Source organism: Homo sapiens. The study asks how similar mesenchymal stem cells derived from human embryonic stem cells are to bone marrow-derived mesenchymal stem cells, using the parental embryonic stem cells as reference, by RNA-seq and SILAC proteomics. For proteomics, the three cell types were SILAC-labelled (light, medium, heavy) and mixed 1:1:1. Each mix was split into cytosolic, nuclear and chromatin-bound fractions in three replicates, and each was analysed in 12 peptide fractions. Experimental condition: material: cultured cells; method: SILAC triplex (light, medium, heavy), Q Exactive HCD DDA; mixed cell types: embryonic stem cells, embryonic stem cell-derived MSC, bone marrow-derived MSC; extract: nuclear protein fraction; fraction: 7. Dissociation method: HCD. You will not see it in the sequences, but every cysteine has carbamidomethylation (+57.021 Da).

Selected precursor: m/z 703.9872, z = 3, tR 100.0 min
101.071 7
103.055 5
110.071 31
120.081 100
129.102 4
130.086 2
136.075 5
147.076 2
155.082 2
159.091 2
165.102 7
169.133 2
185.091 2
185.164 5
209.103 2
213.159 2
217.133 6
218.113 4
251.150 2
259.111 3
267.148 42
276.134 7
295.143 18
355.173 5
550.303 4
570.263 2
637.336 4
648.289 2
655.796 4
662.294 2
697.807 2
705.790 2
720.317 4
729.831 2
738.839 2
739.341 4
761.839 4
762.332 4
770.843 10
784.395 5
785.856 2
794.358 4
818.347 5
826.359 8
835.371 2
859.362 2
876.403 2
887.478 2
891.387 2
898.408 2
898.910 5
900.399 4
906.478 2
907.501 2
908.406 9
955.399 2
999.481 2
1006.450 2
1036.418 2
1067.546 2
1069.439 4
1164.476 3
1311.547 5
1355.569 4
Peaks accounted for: y1 +Q at 147.08, y2 +A at 218.11, y3 +H at 355.17, y7 at 818.35, y8 +H at 955.40, y9 +N at 1069.44, y11 2+ +LQ at 655.80, y12 2+ +E at 720.32, y15 2+ +FQT at 908.41, b2 +FF at 295.14, b4 +FQ at 570.26, b12 2+ at 770.84, y14-NH3 2+ at 826.36, y15-CH4SO 2+ at 876.40, b12-H2O 2+ at 761.84, b12-NH3 2+ at 762.33, a2 at 267.15, internal HA at 209.10, internal FQ at 276.13, immonium Q at 101.07, immonium H at 110.07, immonium F at 120.08
Best hit: FFFQTELQNHTM[+15.9949]SQHAQ (near certain, 99%)
PTMs: oxidation on M12
Chemical formula: C93H132N26O29S
Precursor mass error: +1.1 ppm
Matched intensity: 70%
Taxon: Homo sapiens
Residues whose order the peaks leave open: F3-Q4, L7-Q8, T11-M12, S13-Q14